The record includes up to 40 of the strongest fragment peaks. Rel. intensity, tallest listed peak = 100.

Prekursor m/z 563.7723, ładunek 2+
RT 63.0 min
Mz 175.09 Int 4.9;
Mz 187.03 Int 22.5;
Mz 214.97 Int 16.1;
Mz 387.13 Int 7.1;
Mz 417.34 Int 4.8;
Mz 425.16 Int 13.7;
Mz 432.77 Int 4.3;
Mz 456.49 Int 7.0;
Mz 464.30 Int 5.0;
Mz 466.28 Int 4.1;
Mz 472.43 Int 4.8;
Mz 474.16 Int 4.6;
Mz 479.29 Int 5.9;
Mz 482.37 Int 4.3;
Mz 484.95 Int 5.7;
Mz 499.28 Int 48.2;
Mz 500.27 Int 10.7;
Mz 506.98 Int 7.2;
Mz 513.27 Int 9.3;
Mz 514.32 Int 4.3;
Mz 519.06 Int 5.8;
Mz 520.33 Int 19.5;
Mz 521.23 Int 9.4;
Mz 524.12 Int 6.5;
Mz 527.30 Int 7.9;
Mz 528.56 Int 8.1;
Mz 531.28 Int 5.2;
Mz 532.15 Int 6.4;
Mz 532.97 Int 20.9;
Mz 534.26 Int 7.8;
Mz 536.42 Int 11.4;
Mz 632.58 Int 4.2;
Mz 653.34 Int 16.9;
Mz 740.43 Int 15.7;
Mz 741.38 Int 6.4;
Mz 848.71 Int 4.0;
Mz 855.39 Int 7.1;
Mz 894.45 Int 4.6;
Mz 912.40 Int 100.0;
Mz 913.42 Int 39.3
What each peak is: y1 175.09 | y3 425.16 | y5 653.34 | y6 740.43 | y7 855.39 | y8 912.40 | y9++ 513.27 | b2 214.97 | b4 387.13 | b5 474.16 | y8-H2O 894.45 | a2 187.03 | y6 M+1 741.38 | y8 M+1 913.42
Interpretation: TLGDSVESYR (0.99)
Cleavages seen: 7 of 9; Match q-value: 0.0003; Measured neutral mass: 1125.530 Da; Residues the ladder does not order: V6-E7, S8-Y9

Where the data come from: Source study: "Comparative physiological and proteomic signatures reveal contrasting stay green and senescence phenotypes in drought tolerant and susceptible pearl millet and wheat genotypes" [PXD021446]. The study's record names Triticum aestivum and [Pennisetum] glaucum subsp. monodii. Sample details: extract: total protein, SDS-PAGE pre-fractionated, in-gel tryptic digest. The protein sample was treated with trypsin for digestion. Instrument and fragmentation method: LTQ Orbitrap Elite, CID. Low-resolution MS/MS; allow 0.5 m/z on fragment masses.